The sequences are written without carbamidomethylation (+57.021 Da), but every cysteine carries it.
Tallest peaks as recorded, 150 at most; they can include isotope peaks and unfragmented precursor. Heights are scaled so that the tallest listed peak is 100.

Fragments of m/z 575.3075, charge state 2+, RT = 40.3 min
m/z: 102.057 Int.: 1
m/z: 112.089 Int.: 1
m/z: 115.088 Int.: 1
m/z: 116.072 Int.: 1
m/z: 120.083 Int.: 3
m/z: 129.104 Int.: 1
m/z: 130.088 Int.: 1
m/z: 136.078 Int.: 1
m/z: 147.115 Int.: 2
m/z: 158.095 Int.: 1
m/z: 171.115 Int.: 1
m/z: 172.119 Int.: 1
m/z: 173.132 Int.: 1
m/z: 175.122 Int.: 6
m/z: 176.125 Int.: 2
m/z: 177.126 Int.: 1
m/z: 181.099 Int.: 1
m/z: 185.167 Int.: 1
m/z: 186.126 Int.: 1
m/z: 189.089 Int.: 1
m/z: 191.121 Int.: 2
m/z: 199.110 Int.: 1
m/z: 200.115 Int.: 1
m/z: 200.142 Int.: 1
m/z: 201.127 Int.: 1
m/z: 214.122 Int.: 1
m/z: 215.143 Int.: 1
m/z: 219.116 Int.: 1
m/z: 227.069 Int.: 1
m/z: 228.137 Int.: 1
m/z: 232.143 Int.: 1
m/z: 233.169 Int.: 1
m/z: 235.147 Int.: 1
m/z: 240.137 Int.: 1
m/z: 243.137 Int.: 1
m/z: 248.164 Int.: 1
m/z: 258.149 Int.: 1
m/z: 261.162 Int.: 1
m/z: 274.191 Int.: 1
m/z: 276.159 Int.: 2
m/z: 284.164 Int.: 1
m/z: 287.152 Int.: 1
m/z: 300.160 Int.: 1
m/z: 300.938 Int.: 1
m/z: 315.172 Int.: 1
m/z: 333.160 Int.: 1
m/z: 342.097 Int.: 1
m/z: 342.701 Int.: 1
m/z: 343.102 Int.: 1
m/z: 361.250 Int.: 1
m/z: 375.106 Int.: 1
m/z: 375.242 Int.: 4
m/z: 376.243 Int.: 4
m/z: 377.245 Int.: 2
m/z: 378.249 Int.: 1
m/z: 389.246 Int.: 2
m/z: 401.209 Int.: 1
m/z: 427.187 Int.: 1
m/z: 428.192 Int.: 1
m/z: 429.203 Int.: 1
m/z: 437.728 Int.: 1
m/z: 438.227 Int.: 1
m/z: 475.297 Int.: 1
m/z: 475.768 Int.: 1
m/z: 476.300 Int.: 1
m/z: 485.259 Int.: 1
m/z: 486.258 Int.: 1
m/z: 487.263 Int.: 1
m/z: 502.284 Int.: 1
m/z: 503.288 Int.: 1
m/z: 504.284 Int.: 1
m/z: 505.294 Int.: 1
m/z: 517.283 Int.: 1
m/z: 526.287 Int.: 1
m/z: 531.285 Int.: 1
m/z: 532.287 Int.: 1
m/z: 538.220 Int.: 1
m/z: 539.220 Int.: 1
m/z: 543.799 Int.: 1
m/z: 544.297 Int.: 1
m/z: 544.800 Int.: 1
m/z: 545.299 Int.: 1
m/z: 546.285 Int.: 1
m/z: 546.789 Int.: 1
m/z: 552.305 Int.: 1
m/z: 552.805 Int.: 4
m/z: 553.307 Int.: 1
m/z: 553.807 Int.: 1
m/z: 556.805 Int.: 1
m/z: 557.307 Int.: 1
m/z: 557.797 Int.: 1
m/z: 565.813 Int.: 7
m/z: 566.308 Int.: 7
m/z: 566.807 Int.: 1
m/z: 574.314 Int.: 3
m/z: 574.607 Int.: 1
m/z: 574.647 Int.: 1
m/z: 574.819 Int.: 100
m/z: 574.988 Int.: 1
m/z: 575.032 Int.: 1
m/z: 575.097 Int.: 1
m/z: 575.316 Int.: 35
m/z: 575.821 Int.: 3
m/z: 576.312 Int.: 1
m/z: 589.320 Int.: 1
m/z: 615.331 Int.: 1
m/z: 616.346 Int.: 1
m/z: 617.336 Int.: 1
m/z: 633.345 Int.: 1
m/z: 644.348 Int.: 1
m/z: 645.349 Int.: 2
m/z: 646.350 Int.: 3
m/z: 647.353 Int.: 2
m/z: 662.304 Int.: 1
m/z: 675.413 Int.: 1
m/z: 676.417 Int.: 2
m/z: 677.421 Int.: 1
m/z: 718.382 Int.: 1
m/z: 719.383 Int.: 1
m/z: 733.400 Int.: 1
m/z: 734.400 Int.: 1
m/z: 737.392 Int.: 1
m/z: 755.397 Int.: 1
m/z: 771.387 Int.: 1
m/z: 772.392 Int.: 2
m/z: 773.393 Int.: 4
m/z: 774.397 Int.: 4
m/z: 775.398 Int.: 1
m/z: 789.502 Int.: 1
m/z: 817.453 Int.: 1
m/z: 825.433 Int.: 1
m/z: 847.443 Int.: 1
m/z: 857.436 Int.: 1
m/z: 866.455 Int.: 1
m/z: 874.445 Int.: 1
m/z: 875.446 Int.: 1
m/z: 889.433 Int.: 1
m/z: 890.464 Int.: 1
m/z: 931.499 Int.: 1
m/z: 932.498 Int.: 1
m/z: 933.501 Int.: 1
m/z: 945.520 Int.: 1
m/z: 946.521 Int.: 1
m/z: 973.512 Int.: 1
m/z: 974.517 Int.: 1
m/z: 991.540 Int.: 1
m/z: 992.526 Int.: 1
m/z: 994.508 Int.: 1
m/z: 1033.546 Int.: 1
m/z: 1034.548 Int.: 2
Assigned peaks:
| m/z | ion |
|---|---|
| 102.057 | immonium E |
| 120.083 | immonium F |
| 129.104 | y1-H2O |
| 130.088 | y1-NH3 |
| 147.115 | y1 |
| 191.121 | a2 |
| 219.116 | b2 |
| 261.162 | y2 |
| 333.160 | b3 |
| 617.336 | y5 |
| 718.382 | y6 |
| 719.383 | y6 iso1 |
| 817.453 | y7 |
| 931.499 | y8 |
| 932.498 | y8 iso1 |
First choice: AFNVTLENNK
Certainty: strong, 90%
Lower-ranked matches: none close
Mods: none; Formula: C50H80N14O17; Precursor error: +15.5 ppm; Matched intensity: 5%; Species: Carnobacterium divergens; Observed mass: 1148.600 Da; Stretches of unproven order: A1-F2, L6-N8

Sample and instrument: Digestion enzyme: trypsin. Instrument = Q Exactive HF-X; fragmentation = HCD.